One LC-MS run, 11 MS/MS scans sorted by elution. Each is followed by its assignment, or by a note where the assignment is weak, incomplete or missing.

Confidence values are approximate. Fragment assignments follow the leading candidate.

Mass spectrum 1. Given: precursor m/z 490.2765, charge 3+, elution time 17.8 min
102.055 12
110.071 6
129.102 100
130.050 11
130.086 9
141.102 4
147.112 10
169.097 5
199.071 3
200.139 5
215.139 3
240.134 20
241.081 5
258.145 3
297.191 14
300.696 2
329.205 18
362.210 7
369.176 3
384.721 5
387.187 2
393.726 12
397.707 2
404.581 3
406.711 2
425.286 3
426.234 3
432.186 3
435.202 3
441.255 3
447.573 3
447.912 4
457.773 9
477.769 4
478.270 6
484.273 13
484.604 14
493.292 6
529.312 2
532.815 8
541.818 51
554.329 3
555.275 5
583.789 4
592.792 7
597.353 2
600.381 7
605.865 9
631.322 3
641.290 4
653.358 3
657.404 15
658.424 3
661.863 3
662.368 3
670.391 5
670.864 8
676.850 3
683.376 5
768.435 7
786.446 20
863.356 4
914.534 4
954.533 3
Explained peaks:
- 147.112: y1
- 600.381: y5
- 300.696: y5(2+)
- 657.404: y6
- 329.205: y6(2+)
- 786.446: y7
- 393.726: y7(2+)
- 914.534: y8
- 457.773: y8(2+)
- 493.292: y9(2+)
- 541.818: y10(2+)
- 605.865: y11(2+)
- 683.376: b6
- 406.711: b7(2+)
- 661.863: b12(2+)
- 129.102: y1-H2O
- 130.086: y1-NH3
- 768.435: y7-H2O
- 384.721: y7-H2O(2+)
- 532.815: y10-H2O(2+)
- 597.353: y11-NH3(2+)
- 397.707: b7-H2O(2+)
- 484.273: precursor-H2O(3+)
- 484.604: precursor-NH3(3+)
- 141.102: int(PA-CO)
- 169.097: int(PA)
- 200.139: int(AK)
- 240.134: int(KE-H2O)
- 258.145: int(KE)
- 297.191: int(KPA)
- 425.286: int(KPAK)
- 426.234: int(PAKE)
- 102.055: imm E
- 662.368: b12(2+)+i
Match: [Carbamyl]-SQKPAKEGPRLSK, highly likely
Modified residues: carbamylation on the N-terminus | Calculated monoisotopic mass: 1467.8158 Da

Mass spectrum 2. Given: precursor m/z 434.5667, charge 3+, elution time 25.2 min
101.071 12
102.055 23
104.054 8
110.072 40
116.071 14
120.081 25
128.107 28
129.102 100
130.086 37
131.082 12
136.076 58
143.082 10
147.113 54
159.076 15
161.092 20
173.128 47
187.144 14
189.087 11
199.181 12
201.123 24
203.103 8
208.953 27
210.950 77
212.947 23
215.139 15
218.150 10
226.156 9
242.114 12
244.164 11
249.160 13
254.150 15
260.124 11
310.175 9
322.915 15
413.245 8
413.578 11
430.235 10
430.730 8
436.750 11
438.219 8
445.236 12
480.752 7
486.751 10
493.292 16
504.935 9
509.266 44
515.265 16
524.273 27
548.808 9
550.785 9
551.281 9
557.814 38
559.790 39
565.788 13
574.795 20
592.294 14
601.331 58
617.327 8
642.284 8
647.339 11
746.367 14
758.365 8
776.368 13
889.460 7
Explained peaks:
- 147.113: y1
- 226.156: b2
- 509.266: b5
- 889.460: b8
- 445.236: b8(2+)
- 129.102: y1-H2O
- 130.086: y1-NH3
- 101.071: imm Q
- 102.055: imm E
- 110.072: imm H
Match: KPEGPRSHQHK picked at isotope +1, less likely; KAAAADGRGM[Oxidation]LPK, less likely
More than one sequence is compatible with the scan.

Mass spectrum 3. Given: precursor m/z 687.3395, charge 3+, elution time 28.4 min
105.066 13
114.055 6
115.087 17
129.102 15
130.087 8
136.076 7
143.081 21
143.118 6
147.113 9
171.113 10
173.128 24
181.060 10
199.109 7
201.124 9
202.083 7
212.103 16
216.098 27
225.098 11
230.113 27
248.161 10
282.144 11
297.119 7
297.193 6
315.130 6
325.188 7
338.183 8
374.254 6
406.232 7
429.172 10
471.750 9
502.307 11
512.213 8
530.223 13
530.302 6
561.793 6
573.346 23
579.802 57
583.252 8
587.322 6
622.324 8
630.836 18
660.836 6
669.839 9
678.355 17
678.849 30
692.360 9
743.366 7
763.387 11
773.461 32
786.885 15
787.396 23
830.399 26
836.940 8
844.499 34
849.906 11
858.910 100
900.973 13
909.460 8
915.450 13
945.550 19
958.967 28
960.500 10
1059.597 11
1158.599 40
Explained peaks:
- 147.113: y1
- 248.161: y2
- 406.232: y4
- 692.360: y8
- 763.387: y9
- 743.366: y15(2+)
- 786.885: y16(2+)
- 830.399: y17(2+)
- 858.910: y18(2+)
- 915.450: y19(2+)
- 958.967: y20(2+)
- 143.081: b2
- 230.113: b3
- 129.102: y1-H2O
- 130.087: y1-NH3
- 849.906: y18-H2O(2+)
- 212.103: b3-H2O
- 325.188: b4-H2O
- 115.087: a2
- 216.098: int(GGT)
- 136.076: imm Y
Match: AASLGSSQSSRTYAGGTASATK picked at isotope +1, almost certain
Modified residues: none | Calculated monoisotopic mass: 2057.9978 Da

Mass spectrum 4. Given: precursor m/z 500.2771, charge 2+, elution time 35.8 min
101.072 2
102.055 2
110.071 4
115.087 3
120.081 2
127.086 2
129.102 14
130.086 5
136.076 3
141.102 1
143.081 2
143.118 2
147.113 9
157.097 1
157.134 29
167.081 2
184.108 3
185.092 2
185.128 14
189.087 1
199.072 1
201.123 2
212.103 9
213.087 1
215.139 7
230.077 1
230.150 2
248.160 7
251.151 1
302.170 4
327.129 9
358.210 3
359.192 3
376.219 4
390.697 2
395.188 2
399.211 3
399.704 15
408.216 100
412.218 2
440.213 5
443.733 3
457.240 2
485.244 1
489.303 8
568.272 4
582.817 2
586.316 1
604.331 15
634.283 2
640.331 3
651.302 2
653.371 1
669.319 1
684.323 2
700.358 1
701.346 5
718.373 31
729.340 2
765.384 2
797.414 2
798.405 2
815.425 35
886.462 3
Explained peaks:
- 147.113: y1
- 248.160: y2
- 376.219: y3
- 489.303: y4
- 604.331: y5
- 718.373: y6
- 815.425: y7
- 408.216: y7(2+)
- 886.462: y8
- 443.733: y8(2+)
- 185.128: b2
- 129.102: y1-H2O
- 130.086: y1-NH3
- 230.150: y2-H2O
- 358.210: y3-H2O
- 359.192: y3-NH3
- 586.316: y5-H2O
- 700.358: y6-H2O
- 701.346: y6-NH3
- 797.414: y7-H2O
- 798.405: y7-NH3
- 399.211: y7-H2O(2+)
- 399.704: y7-NH3(2+)
- 157.134: a2
- 184.108: int(PN-CO)
- 212.103: int(PN)
- 230.077: int(ND)
- 327.129: int(PND)
- 440.213: int(PNDL)
- 568.272: int(PNDLQ)
- 669.319: int(PNDLQT)
- 101.072: imm Q
Match: LAPNDLQTK, almost certain
Modified residues: none | Calculated monoisotopic mass: 998.5397 Da

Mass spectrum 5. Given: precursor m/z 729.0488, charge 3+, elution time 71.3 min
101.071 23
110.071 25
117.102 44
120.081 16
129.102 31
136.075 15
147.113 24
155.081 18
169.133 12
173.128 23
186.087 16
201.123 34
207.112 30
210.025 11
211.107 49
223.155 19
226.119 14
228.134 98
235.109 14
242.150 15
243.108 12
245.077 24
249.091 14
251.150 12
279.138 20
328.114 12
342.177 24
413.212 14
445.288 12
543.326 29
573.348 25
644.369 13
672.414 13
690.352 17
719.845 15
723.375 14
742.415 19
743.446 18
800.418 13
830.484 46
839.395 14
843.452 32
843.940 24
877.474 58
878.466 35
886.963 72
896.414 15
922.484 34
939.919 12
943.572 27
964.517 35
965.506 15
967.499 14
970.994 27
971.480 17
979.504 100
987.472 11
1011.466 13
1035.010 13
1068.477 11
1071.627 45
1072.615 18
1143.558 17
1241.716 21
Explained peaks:
- 147.113: y1
- 445.288: y4
- 573.348: y5
- 672.414: y6
- 743.446: y7
- 830.484: y8
- 943.572: y9
- 1071.627: y10
- 1241.716: y12
- 742.415: y14(2+)
- 843.452: y16(2+)
- 886.963: y17(2+)
- 922.484: y18(2+)
- 979.504: y19(2+)
- 228.134: b2
- 342.177: b3
- 413.212: b4
- 129.102: y1-H2O
- 970.994: y19-NH3(2+)
- 1035.010: y20-NH3(2+)
- 211.107: b2-NH3
- 723.375: precursor-NH3(3+)
- 173.128: int(LS-CO)
- 186.087: int(NA)
- 201.123: int(LS)
- 242.150: int(IQ)
- 243.108: int(QN)
- 101.071: imm Q
Match: VQNASSDNQGIQLSAVQAARK, almost certain
Modified residues: none | Calculated monoisotopic mass: 2184.1247 Da

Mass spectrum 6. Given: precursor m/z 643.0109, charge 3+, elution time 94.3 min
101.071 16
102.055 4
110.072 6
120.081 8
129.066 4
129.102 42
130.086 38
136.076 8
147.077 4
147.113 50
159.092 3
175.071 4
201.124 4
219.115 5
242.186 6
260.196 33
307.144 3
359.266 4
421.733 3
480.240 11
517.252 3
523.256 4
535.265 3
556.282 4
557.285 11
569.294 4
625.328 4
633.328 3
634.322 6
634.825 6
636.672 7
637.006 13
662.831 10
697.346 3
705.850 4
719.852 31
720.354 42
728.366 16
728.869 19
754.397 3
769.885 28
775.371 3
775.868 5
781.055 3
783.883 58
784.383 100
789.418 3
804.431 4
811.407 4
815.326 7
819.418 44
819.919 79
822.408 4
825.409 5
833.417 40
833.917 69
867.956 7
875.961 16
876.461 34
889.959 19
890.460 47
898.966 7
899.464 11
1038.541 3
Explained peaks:
- 147.113: y1
- 260.196: y2
- 359.266: y3
- 175.071: b2
- 421.733: b7(2+)
- 634.322: b10(2+)
- 662.831: b11(2+)
- 719.852: b12(2+)
- 783.883: b13(2+)
- 833.417: b14(2+)
- 889.959: b15(2+)
- 129.102: y1-H2O
- 130.086: y1-NH3
- 242.186: y2-H2O
- 775.371: b13-NH3(2+)
- 147.077: a2
- 636.672: precursor-NH3(3+)
- 101.071: imm Q
- 120.081: imm F
- 634.825: b10(2+)+i
- 637.006: precursor-NH3(3+)+i
- 720.354: b12(2+)+i
- 775.868: b13-NH3(2+)+i
- 784.383: b13(2+)+i
- 833.917: b14(2+)+i
- 890.460: b15(2+)+i
Match: SSQVQRRFFMGNQVLK picked at isotope +2, almost certain
Modified residues: none | Calculated monoisotopic mass: 1924.0101 Da

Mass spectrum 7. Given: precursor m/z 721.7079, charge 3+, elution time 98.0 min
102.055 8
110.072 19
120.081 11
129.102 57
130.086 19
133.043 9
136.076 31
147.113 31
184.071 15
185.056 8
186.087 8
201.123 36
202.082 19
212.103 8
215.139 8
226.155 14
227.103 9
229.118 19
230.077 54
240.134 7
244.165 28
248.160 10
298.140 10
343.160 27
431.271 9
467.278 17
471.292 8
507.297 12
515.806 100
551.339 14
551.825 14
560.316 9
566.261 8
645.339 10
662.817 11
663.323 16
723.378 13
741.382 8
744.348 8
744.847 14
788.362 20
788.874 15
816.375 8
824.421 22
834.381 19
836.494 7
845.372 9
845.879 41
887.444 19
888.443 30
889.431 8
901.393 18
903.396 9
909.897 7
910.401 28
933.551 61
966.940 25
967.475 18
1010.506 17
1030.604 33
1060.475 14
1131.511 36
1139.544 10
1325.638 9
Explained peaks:
- 147.113: y1
- 248.160: y2
- 836.494: y7
- 933.551: y8
- 467.278: y8(2+)
- 1030.604: y9
- 515.806: y9(2+)
- 229.118: b2
- 834.381: b7
- 1060.475: b9
- 1131.511: b10
- 566.261: b10(2+)
- 129.102: y1-H2O
- 130.086: y1-NH3
- 507.297: y9-NH3(2+)
- 816.375: b7-H2O
- 201.123: a2
- 226.155: int(PK)
- 227.103: int(PE)
- 298.140: int(PEA)
- 102.055: imm E
- 120.081: imm F
- 133.043: imm C(cam)
- 136.076: imm Y
Match: VEC[Carbamidomethyl]GPKYPEAPPSVRFVTK picked at isotope +2, highly likely
Modified residues: carbamidomethylation on C3 | Calculated monoisotopic mass: 2160.1038 Da

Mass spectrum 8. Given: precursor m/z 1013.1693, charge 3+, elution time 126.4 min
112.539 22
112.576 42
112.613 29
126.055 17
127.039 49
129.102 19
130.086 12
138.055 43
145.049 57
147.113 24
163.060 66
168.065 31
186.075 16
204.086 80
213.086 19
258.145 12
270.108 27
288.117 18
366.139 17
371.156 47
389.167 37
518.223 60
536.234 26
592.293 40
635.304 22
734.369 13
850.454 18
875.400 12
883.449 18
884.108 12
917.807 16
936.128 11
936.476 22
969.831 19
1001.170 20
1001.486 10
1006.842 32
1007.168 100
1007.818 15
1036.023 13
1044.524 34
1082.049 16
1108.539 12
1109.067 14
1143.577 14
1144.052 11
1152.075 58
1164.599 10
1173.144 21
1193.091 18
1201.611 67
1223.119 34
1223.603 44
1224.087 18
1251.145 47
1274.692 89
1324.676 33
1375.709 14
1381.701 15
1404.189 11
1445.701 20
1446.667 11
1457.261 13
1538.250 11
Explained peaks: none made
Match: unknown

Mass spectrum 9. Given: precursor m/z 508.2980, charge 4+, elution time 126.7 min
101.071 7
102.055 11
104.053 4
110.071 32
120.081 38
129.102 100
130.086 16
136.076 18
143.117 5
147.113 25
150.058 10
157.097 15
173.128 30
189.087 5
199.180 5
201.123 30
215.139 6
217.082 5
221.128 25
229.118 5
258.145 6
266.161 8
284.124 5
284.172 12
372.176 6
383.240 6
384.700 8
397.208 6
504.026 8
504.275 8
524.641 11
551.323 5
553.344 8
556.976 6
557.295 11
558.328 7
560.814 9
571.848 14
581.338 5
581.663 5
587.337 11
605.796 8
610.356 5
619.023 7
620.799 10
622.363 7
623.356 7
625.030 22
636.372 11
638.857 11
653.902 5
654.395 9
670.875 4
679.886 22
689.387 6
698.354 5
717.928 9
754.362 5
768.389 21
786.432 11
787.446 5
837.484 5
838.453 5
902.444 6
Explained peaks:
- 147.113: y1
- 284.172: y2
- 383.240: y3
- 553.344: y5
- 654.395: y6
- 653.902: y12(2+)
- 717.928: y13(2+)
- 524.641: y14(3+)
- 558.328: y15(3+)
- 587.337: y16(3+)
- 625.030: y17(3+)
- 157.097: b2
- 638.857: b12(2+)
- 130.086: y1-NH3
- 266.161: y2-H2O
- 679.886: b13-NH3(2+)
- 129.102: a2
- 173.128: int(LS-CO)
- 189.087: int(ST)
- 201.123: int(LS)
- 258.145: int(VTG)
- 101.071: imm Q
- 110.071: imm H
Match: GVLSTHQNIRAVVTGLVHK picked at isotope +1, almost certain
Modified residues: none | Calculated monoisotopic mass: 2028.1592 Da

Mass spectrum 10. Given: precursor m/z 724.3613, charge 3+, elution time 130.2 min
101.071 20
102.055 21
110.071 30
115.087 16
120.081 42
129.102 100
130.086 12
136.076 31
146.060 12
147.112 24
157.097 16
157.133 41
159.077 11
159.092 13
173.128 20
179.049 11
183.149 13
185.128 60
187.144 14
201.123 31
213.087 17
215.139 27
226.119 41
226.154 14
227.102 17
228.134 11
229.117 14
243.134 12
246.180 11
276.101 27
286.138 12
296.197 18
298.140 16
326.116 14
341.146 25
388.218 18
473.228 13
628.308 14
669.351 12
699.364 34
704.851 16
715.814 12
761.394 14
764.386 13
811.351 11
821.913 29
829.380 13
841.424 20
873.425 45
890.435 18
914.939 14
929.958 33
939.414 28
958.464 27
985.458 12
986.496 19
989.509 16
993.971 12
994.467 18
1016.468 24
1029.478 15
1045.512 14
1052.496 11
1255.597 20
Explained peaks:
- 246.180: y2
- 764.386: y6
- 958.464: y8
- 1045.512: y9
- 821.913: y15(2+)
- 914.939: y17(2+)
- 993.971: y19(2+)
- 1029.478: y20(2+)
- 185.128: b2
- 985.458: y19-NH3(2+)
- 890.435: b18-H2O(2+)
- 157.133: a2
- 228.134: int(GGL)
- 101.071: imm Q
- 102.055: imm E
- 110.071: imm H
- 120.081: imm F
- 994.467: y19(2+)+i
Match: LAASGEGGLQELSGHFENQKV, highly likely
Modified residues: none | Calculated monoisotopic mass: 2170.0655 Da

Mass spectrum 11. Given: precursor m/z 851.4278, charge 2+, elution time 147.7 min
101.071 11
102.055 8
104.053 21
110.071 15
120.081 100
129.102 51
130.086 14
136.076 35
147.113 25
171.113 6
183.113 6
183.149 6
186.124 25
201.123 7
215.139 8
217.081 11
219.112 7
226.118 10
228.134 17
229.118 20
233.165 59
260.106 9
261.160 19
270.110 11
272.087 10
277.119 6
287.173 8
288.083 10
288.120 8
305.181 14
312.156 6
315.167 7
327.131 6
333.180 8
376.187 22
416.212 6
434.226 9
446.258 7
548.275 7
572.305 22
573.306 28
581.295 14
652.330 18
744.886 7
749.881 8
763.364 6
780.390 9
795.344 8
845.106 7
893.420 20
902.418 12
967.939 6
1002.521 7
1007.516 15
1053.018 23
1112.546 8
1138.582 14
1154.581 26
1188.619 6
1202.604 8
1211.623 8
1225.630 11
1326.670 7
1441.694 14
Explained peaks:
- 305.181: y3
- 434.226: y4
- 581.295: y5
- 652.330: y6
- 780.390: y7
- 1007.516: y9
- 1154.581: y10
- 1225.630: y11
- 1326.670: y12
- 1441.694: y13
- 261.160: b2
- 376.187: b3
- 548.275: b5
- 102.055: y1-H2O
- 287.173: y3-H2O
- 416.212: y4-H2O
- 763.364: y7-NH3
- 233.165: a2
- 270.110: int(DTA-H2O)
- 288.120: int(DTA)
- 315.167: int(EGK)
- 101.071: imm Q
- 120.081: imm F
Match: FLDTAFNLQAFEGKT, almost certain
Modified residues: none | Calculated monoisotopic mass: 1700.8410 Da

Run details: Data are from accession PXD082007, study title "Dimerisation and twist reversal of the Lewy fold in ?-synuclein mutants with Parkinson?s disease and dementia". The sample under study is from Homo sapiens. Experimental condition: material: brain; extract: sarkosyl-insoluble fraction; method: label-free LC-MS/MS, Q Exactive Plus. The peptides result from digestion with trypsin. Note that fragmentation was by HCD.